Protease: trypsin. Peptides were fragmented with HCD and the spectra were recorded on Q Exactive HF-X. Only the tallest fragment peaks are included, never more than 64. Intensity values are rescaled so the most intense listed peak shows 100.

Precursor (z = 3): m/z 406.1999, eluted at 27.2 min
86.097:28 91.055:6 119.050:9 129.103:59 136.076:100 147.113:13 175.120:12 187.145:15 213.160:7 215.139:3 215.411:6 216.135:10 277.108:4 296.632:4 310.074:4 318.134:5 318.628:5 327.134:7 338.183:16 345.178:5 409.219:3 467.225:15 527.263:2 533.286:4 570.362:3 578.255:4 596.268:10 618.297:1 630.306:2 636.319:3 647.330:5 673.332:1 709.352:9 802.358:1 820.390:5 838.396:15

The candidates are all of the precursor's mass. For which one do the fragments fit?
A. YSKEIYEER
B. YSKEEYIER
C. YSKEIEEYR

Choice C, YSKEIEEYR.

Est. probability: 0.99
Assigned peaks: 86.097 imm. L/I | 136.076 imm. Y | 175.120 y1 | 216.135 int SK | 338.183 y2 | 345.178 int SKE | 467.225 y3 | 527.263 y8^2+ | 578.255 y4-H2O | 596.268 y4 | 709.352 y5 | 820.390 y6-H2O | 838.396 y6